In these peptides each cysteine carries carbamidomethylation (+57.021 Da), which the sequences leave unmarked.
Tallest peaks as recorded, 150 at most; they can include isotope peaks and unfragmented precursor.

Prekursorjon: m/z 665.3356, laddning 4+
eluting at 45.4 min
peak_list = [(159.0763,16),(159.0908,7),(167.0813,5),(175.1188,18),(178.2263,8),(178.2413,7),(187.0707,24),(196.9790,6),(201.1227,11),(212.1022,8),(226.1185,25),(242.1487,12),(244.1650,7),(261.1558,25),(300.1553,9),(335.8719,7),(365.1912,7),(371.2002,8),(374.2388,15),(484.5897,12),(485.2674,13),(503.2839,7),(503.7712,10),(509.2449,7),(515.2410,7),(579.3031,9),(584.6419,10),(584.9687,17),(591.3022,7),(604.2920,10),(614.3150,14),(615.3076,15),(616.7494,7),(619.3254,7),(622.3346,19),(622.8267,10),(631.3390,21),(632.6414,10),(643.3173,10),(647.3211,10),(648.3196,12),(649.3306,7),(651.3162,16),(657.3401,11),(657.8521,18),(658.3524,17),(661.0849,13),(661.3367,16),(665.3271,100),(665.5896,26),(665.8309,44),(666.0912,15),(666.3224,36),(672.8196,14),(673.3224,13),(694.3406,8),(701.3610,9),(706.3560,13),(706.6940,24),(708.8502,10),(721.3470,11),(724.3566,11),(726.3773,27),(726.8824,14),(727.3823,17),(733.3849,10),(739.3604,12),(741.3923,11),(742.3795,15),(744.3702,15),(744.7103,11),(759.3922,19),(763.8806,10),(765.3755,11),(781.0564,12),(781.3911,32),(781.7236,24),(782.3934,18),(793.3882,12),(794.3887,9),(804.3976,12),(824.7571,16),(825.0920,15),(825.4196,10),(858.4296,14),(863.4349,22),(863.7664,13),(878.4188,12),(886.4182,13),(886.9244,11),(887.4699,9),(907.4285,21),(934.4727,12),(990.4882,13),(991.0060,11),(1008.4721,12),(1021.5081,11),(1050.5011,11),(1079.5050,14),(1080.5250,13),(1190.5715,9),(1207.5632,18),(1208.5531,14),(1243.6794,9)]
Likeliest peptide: ADLQNHLDTAQHALQDKQQELNK (very high)
Mods: none
Theoretical neutral mass: 2657.3158 Da
Mass error: -0.9 ppm
Share of listed intensity explained: 44%
Bond coverage: 16 of 22
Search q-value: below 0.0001
Source protein: Early endosome antigen 1 (Eea1, Q8BL66)
Precursor neutral mass: 2657.313 Da
Stretches of unproven order: A1-D2, H6-D8, L14-D16, N22-K23
Fragment assignments: 261.1558 -> y2; 374.2388 -> y3; 503.2839 -> y4; 631.3390 -> y5; 759.3922 -> y6; 1243.6794 -> y10; 622.3346 -> y10++; 657.8521 -> y11++; 726.3773 -> y12++; 484.5897 -> y12+++; 584.6419 -> y15+++; 706.3560 -> y18+++; 744.3702 -> y19+++; 824.7571 -> y21+++; 187.0707 -> b2; 300.1553 -> b3; 907.4285 -> b8; 1008.4721 -> b9; 1079.5050 -> b10; 1207.5632 -> b11; 604.2920 -> b11++; 672.8196 -> b12++; 886.4182 -> b16++; 485.2674 -> y4-H2O; 614.3150 -> y5-NH3; 741.3923 -> y6-H2O; 742.3795 -> y6-NH3; 371.2002 -> y6-H2O++; 781.3911 -> y13-H2O++; 1190.5715 -> b21-H2O++; 159.0763 -> a2; 661.0849 -> precursor-NH3++++; 242.1487 -> int LQ; 365.1912 -> int NHL; 658.3524 -> y11++ iso1; 661.3367 -> precursor-NH3++++ iso1; 673.3224 -> b12++ iso1; 706.6940 -> y18+++ iso1; 726.8824 -> y12++ iso1; 727.3823 -> y12++ iso2; 744.7103 -> y19+++ iso1; 825.0920 -> y21+++ iso1; 825.4196 -> y21+++ iso2; 886.9244 -> b16++ iso1

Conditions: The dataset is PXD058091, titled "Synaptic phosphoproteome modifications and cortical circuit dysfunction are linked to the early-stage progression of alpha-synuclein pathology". Biological source: Mus musculus. Conditions of this sample: strain: C57; material: sensorimotor cortex homogenate; treatment: alpha-synuclein preformed fibrils; time: 3 months post-injection; extract: phosphopeptide enrichment (PolyMAC). Digestion: trypsin. Precursors were fragmented using HCD; instrument: Orbitrap Fusion Lumos.